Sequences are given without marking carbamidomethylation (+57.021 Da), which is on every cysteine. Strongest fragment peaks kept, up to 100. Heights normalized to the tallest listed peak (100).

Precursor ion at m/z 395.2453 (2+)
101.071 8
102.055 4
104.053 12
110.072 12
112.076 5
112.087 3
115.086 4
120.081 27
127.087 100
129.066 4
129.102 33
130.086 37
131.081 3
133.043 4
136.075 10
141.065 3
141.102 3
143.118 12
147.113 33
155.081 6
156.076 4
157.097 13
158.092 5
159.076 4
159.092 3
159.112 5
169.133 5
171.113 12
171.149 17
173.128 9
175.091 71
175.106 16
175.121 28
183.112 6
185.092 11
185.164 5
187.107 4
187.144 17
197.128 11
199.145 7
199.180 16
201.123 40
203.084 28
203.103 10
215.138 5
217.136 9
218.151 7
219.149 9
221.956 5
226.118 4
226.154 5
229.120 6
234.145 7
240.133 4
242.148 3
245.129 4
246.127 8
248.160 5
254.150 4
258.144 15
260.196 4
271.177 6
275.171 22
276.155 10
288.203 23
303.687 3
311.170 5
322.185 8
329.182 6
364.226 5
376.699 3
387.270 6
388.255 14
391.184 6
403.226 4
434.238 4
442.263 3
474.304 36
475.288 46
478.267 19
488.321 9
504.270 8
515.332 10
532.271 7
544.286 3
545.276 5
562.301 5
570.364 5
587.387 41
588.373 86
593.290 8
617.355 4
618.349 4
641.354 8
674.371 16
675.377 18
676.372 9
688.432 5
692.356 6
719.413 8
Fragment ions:
mz,ion
175.121,y1 +R
288.203,y2 +L
387.270,y3 +V
474.304,y4 +S
587.387,y5 +L
688.432,y6 +T
203.103,b2 +TT
158.092,y1-NH3
271.177,y2-NH3
570.364,y5-NH3
185.092,b2-H2O
175.106,a2
112.087,Imm-R-NH3
Ranking: {"TTLSVLR": "99%"}
PTMs: none
Molecular formula: C34H64N10O11
Monoisotopic mass: 788.4756 Da
Precursor mass error: +0.6 ppm
Share of listed intensity explained: 15%
Bond coverage: 6 of 6
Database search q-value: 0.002
Protein's organism: Homo sapiens
Peptide ends: one end was not made by the enzyme
Order not shown by the fragments: none

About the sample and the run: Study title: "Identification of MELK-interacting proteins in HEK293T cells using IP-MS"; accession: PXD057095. Biological source: Homo sapiens. Enzyme used for proteolysis: trypsin. The peptide ions were fragmented by HCD; the mass spectrometer was Q Exactive HF.